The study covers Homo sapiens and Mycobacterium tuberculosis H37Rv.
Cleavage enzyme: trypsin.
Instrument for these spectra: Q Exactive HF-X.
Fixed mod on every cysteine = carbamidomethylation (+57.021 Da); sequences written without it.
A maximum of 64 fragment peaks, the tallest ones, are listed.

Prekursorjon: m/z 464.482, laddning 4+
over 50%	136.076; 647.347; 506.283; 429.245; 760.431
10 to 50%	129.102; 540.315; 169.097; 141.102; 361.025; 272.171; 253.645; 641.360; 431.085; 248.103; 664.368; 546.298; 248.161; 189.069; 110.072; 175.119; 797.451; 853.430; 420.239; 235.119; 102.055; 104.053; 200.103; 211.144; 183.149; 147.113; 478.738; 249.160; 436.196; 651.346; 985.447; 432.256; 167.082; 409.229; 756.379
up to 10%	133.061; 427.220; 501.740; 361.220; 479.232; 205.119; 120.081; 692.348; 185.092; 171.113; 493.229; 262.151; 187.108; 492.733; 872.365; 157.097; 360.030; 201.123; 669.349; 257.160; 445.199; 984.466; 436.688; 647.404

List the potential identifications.
QEHSHVGGGLPSYPHPR
Chance of being right: 0.99

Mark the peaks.
175.119 -> y1 | 272.171 -> y2 | 409.229 -> y3 | 205.119 -> y3++ | 506.283 -> y4 | 253.645 -> y4++ | 669.349 -> y5 | 756.379 -> y6 | 853.430 -> y7 | 427.220 -> y7++ | 445.199 -> b9++ | 501.740 -> b10++ | 872.365 -> b9-NH3 | 436.196 -> b9-H2O++ | 436.688 -> b9-NH3++ | 984.466 -> b10-H2O | 985.447 -> b10-NH3 | 492.733 -> b10-H2O++ | 493.229 -> b10-NH3++ | 102.055 -> immonium E | 110.072 -> immonium H | 136.076 -> immonium Y
Apparently also in the isolation window: APLTNAVSR (2+), giving 169.097 -> b2 | 262.151 -> y2 | 361.220 -> y3 | 432.256 -> y4 | 546.298 -> y5 | 647.347 -> y6 | 760.431 -> y7